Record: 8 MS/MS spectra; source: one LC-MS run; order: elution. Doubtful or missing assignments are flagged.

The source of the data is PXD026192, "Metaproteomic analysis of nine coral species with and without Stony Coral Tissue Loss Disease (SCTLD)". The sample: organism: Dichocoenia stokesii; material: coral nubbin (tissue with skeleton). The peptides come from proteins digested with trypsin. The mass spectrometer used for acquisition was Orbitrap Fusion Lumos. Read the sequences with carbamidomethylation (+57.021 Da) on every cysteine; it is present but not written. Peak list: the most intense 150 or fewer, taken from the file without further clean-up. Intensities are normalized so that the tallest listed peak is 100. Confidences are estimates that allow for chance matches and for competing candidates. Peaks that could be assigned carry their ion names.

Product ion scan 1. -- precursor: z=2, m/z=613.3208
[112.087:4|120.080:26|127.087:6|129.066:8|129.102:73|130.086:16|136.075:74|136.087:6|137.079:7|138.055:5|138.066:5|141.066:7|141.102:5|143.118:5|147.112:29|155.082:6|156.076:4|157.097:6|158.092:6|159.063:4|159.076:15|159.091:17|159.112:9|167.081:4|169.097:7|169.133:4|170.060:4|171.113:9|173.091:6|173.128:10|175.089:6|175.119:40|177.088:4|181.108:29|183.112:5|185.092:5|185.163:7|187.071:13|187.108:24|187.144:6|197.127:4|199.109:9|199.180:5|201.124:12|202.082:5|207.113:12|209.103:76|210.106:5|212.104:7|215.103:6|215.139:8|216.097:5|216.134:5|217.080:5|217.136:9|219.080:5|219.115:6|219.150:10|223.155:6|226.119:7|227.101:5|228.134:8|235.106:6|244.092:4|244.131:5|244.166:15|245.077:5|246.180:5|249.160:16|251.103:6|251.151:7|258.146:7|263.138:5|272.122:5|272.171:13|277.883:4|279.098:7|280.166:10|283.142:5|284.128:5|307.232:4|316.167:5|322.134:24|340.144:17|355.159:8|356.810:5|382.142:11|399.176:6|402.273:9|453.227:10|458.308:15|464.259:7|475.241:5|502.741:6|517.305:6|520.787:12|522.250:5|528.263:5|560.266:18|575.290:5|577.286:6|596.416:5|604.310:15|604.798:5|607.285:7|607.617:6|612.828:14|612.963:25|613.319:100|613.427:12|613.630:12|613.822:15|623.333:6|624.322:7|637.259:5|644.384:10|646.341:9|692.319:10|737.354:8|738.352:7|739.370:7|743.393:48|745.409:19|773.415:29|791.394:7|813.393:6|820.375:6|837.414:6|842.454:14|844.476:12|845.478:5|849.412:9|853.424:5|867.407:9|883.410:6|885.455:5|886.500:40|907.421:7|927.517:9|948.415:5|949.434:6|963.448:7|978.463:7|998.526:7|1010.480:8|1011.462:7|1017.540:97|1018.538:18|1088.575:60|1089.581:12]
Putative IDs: none found

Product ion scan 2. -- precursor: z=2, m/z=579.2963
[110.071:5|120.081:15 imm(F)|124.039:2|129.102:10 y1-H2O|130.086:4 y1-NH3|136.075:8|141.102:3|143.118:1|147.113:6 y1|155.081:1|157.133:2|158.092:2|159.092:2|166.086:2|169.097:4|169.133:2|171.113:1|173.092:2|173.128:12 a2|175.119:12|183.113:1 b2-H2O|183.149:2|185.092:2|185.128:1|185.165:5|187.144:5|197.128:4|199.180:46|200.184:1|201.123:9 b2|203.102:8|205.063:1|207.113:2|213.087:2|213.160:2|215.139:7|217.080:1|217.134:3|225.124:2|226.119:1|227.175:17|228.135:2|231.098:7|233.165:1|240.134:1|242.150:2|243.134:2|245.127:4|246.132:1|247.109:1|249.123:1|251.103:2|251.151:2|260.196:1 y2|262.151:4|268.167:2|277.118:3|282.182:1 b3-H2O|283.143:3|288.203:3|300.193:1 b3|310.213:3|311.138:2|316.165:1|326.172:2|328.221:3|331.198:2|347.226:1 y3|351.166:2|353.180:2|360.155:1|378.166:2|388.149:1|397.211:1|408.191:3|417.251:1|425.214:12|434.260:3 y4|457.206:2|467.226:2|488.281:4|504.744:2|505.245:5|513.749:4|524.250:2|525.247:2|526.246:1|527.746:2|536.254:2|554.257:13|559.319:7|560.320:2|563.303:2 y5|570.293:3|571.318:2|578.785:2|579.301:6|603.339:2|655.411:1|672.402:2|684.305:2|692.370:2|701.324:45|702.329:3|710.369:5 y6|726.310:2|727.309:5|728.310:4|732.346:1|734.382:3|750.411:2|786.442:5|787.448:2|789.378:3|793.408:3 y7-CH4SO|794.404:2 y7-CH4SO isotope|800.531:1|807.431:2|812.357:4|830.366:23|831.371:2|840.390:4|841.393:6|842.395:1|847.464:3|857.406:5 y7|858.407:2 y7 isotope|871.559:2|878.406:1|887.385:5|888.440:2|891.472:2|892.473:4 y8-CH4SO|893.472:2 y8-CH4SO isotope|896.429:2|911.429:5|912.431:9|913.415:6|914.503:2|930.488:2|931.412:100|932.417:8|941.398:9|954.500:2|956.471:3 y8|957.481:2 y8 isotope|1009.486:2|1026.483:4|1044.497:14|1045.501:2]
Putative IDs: {"SLVM[+15.9949]FESSIK isolated at M+1": "toss-up, 45%", "ILTPADDPMGK": "long shot, 10%"}

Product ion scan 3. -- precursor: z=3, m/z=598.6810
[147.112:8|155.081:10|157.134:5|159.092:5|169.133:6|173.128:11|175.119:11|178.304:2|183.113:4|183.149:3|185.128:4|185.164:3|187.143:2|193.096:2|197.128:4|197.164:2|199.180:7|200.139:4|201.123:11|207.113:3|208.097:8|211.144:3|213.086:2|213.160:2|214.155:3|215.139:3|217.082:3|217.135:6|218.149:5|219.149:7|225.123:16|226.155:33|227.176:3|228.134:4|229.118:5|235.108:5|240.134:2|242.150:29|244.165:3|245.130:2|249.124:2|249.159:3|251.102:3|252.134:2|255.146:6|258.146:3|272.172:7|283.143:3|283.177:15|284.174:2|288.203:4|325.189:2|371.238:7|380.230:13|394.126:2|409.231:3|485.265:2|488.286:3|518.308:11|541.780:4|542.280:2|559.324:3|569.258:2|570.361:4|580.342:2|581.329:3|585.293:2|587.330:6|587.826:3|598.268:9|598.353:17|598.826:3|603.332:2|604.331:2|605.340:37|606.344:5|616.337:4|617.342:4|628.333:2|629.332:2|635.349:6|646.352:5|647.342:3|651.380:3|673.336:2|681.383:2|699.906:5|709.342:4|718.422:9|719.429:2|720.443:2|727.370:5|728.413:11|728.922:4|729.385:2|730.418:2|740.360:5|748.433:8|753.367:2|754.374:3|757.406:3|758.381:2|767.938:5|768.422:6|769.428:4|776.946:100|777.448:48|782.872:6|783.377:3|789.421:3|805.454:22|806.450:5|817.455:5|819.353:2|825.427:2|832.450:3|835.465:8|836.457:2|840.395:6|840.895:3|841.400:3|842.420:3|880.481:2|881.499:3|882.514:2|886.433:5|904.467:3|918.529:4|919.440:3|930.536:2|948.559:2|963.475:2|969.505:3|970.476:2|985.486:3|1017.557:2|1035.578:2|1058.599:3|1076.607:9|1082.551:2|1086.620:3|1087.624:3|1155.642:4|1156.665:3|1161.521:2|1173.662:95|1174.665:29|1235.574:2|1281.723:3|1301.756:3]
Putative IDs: no confident match

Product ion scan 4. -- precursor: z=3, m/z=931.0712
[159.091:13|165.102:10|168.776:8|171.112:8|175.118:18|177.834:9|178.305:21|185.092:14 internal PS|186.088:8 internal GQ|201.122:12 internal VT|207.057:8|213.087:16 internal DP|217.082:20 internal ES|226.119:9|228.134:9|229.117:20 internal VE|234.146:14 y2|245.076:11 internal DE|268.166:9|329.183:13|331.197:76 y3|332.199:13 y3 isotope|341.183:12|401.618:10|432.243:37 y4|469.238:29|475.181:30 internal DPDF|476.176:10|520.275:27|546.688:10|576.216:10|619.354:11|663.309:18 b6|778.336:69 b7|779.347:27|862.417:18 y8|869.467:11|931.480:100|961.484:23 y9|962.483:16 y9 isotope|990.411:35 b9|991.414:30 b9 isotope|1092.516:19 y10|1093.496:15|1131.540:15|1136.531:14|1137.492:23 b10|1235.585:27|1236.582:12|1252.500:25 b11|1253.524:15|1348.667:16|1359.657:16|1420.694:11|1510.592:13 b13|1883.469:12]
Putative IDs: {"KGQEGYDPDFDEESTMVEDSVTPSK isolated at M+1": "near certain, 99%"}
Modified residues: none
Cleavages seen: 12 of 24

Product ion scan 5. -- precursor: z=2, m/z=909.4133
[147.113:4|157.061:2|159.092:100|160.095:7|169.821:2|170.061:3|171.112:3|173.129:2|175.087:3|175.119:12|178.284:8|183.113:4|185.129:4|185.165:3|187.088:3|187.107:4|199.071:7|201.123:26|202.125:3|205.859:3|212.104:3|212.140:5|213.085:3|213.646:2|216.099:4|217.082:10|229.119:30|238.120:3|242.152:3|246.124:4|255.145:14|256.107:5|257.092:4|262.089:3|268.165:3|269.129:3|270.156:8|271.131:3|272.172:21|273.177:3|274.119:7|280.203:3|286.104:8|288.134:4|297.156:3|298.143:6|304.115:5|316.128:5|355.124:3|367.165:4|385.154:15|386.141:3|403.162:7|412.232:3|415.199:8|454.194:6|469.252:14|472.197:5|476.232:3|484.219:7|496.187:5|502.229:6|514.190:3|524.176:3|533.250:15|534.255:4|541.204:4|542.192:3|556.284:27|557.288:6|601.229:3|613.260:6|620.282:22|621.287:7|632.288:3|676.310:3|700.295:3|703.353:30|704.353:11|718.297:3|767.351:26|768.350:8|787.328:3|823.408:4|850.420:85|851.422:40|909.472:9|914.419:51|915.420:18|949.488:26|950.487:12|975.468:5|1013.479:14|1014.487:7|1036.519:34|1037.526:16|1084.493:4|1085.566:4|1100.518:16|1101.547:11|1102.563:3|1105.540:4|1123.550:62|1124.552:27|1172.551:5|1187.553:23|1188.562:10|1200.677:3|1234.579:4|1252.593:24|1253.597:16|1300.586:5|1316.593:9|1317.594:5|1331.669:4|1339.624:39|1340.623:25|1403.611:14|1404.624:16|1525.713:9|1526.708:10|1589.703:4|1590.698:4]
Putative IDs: unknown

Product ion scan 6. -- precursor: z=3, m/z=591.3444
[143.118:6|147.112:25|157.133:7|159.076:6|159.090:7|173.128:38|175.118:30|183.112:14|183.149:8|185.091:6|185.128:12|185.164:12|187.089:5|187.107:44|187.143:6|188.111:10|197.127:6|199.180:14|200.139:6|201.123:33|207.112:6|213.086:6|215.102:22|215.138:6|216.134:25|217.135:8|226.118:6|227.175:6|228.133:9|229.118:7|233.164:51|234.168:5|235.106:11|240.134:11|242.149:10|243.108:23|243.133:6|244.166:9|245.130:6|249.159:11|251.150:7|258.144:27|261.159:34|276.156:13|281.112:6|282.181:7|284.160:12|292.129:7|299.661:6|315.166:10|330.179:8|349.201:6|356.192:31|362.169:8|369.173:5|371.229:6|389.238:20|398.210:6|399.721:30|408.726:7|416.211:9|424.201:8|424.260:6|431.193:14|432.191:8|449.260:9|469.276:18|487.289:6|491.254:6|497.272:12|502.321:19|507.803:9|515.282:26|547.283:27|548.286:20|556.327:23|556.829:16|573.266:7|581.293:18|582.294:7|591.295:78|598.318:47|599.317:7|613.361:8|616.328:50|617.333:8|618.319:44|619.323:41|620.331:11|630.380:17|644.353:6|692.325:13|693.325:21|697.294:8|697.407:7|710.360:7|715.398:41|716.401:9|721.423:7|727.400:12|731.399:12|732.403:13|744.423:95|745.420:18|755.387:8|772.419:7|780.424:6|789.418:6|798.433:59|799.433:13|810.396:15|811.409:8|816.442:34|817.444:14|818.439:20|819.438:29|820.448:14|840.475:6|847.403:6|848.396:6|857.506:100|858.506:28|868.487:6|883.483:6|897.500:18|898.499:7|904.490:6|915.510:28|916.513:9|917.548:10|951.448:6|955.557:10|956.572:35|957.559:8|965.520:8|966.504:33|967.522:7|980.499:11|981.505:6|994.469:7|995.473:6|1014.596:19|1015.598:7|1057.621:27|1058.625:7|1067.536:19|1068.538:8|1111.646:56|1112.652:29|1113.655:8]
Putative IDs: no confident match

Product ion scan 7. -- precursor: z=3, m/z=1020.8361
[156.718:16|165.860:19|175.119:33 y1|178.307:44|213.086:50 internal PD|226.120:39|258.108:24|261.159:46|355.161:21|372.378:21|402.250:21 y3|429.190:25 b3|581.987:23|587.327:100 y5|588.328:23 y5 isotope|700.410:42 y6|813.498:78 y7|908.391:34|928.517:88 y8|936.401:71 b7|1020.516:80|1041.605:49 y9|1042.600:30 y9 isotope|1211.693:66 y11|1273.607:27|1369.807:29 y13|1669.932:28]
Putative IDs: {"QYHYTGWPDVGSPDSGTGLIDLIGQVQR isolated at M+1": "very likely, 90%"}
Modified residues: none
Cleavages seen: 11 of 27

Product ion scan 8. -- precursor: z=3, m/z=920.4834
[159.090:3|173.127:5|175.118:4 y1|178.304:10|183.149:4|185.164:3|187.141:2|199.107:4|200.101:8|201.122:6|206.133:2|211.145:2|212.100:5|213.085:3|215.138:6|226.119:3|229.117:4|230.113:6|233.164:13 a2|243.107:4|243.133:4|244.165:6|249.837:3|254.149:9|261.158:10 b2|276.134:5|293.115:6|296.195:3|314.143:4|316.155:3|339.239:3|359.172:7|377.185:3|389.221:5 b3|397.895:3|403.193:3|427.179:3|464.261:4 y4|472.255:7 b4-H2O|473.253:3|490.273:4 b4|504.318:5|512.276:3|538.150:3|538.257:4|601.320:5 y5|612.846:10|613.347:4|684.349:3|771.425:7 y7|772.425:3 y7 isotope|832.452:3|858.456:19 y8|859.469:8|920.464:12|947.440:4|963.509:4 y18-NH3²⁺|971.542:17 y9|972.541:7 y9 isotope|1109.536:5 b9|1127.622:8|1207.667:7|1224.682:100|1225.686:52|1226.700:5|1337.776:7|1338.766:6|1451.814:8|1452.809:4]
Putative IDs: {"IFQTVDLYEGQNIPAVISGLHAFAR": "very likely, 90%"}
Modified residues: none
Cleavages seen: 10 of 24